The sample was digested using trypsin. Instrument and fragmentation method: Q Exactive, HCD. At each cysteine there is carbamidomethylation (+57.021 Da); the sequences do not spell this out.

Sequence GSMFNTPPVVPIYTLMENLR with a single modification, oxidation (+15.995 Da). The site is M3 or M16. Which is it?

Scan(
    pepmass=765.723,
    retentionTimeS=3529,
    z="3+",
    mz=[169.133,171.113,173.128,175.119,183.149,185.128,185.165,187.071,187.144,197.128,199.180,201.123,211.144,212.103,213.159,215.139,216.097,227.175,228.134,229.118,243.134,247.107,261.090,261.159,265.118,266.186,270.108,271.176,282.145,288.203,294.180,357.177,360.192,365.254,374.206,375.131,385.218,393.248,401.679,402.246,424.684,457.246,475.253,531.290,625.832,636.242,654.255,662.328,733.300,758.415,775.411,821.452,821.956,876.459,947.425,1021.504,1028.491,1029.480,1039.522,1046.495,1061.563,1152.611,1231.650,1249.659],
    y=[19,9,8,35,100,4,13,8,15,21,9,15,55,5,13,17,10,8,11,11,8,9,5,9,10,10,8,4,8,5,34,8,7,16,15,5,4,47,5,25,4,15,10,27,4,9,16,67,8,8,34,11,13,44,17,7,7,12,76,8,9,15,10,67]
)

The modification resides on M3; written in full, GSM[Oxidation]FNTPPVVPIYTLMENLR. Compatible with y5+ at 662.328, y8+ at 1039.522 and y10+ at 1249.659: M3. Not compatible: M16.

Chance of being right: 0.99
Annotated peaks:
175.119 → y1+
288.203 → y2+
402.246 → y3+
531.290 → y4+
662.328 → y5+
775.411 → y6+
876.459 → y7+
1039.522 → y8+
1152.611 → y9+
1249.659 → y10+
821.452 → y14++
654.255 → b6+
947.425 → b9+
1046.495 → b10+
271.176 → y2-NH3+
385.218 → y3-NH3+
1021.504 → y8-H2O+
1231.650 → y10-H2O+
636.242 → b6-H2O+
733.300 → b7-H2O+
1028.491 → b10-H2O+
169.133 → internal PV-CO
183.149 → internal PI-CO
187.144 → internal TL-CO
197.128 → internal PV
211.144 → internal PI
215.139 → internal TL
216.097 → internal NT
228.134 → internal NL
247.107 → internal YT-H2O
261.090 → internal ME
265.118 → internal YT
294.180 → internal PPV
357.177 → internal ENL
374.206 → internal PIY
375.131 → internal MEN
393.248 → internal PPVV
475.253 → internal PIYT
821.956 → y14++ M+1